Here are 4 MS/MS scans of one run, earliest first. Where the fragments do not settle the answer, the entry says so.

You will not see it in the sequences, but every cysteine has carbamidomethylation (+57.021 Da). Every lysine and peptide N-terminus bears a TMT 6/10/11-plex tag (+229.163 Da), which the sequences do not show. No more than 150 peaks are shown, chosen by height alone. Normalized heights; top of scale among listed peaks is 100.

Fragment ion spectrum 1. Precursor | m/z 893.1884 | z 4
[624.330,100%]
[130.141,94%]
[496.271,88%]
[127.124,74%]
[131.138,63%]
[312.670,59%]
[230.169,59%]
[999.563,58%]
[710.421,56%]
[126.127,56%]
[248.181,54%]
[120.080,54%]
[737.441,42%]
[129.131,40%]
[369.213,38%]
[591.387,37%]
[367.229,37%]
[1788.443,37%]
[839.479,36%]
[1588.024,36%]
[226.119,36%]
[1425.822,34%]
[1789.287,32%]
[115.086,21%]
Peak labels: 710.42 y6, 367.23 b1, 496.27 b2, 624.33 b3, 312.67 b3++, 737.44 b4, 369.21 b4++, 226.12 int(PQ), 120.08 immonium F, 230.17 whole tag, 126.13 reporter ion, 127.12 reporter ion, 129.13 reporter ion, 130.14 reporter ion, 131.14 reporter ion
Assignment: HEQIFDTPQGPNFNGPHGPGNQNFPNPINR
Confidence: toss-up, 60%
Close rivals: other (toss-up, 40%)
Neutral mass: 3568.724 Da

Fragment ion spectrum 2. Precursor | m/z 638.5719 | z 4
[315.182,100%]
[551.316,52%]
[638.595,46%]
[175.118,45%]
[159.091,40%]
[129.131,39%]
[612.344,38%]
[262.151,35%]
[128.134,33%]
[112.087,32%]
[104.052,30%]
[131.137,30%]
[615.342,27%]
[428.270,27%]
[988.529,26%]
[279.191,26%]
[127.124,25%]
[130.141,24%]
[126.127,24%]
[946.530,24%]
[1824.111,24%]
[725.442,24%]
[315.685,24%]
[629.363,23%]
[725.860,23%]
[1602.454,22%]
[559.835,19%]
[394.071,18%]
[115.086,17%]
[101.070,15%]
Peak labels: 175.12 y1, 262.15 y2, 725.86 y11++, 629.36 b3, 315.18 b3++, 428.27 b5++, 551.32 b7++, 615.34 b8++, 612.34 b3-NH3, 725.44 b4-NH3, 101.07 immonium Q, 104.05 immonium M, 112.09 immonium R-NH3, 159.09 immonium W, 126.13 reporter ion, 127.12 reporter ion, 128.13 reporter ion, 129.13 reporter ion, 130.14 reporter ion, 131.14 reporter ion, 315.69 b3++ isotope
Assignment: RQDLLMDQMWTVREEESR
Confidence: very likely, 90%
Close rivals: n/a
Calculated monoisotopic mass: 2550.2522 Da
Cleavages seen: 6 of 17
Neutral mass: 2550.258 Da

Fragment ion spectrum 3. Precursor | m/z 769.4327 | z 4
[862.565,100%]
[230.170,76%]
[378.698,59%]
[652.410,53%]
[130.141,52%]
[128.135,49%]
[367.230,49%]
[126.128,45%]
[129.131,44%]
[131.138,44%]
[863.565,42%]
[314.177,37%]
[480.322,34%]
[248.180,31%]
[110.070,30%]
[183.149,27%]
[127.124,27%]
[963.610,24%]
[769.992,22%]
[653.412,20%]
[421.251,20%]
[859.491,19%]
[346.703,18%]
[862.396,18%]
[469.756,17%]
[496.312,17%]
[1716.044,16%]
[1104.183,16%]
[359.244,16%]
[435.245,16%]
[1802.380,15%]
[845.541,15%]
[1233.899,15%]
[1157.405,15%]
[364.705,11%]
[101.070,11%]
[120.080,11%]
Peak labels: 359.24 y3, 496.31 y4, 652.41 y6, 862.57 y8, 963.61 y9, 367.23 b1, 480.32 b2, 314.18 b3++, 378.70 b4++, 435.25 b5++, 845.54 y8-NH3, 469.76 b6-H2O++, 101.07 immonium Q, 110.07 immonium H, 230.17 whole tag, 126.13 reporter ion, 127.12 reporter ion, 128.14 reporter ion, 129.13 reporter ion, 130.14 reporter ion, 131.14 reporter ion, 653.41 y6 isotope, 863.57 y8 isotope
Assignment: HLM[Oxidation]ELSALDKQEELTPLGVHLAR
Confidence: very likely, 90%
Close rivals: n/a
Calculated monoisotopic mass: 3073.7000 Da
Cleavages seen: 10 of 22
Taxon: Mus musculus
Neutral mass: 3073.702 Da

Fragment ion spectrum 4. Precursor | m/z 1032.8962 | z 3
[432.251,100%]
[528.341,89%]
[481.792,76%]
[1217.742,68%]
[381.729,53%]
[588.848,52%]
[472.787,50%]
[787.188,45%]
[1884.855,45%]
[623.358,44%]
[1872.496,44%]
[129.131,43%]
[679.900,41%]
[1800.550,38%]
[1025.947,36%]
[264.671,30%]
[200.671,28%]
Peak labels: 528.34 b3, 381.73 b5++, 432.25 b6++, 481.79 b7++, 588.85 b9++, 472.79 b7-H2O++, 623.36 b10-H2O++, 679.90 b11-H2O++, 129.13 reporter ion
Assignment: NIAPHTVVDSIMTALSPYASLAVNNIR
Confidence: toss-up, 60%
Close rivals: other (toss-up, 40%)
Neutral mass: 3095.667 Da

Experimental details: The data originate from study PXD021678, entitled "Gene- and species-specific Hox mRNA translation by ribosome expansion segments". The sample was taken from Mus musculus. The study asks how a stem-loop in the 5' UTR of mouse Hoxa9 mRNA recruits ribosomes through rRNA expansion segment ES9S. RNA-protein complexes were pulled down with 4xS1m-aptamer fusion RNAs (Hoxa9 elements P3 and P4 in C3H/10T1/2 cell lysate; Hoxa9 IRES180 and an unrelated viral IRES in E11.5 embryo lysate) against an aptamer-only control, and quantified by TMT 6plex. Sample conditions: strain: FVB; material: embryo lysate; time: embryonic day 11.5; extract: 4xS1m aptamer RNA pulldown, RNase A eluate. The digestion used trypsin. Mass spectrometer: LTQ Orbitrap Elite. Fragmentation method: HCD.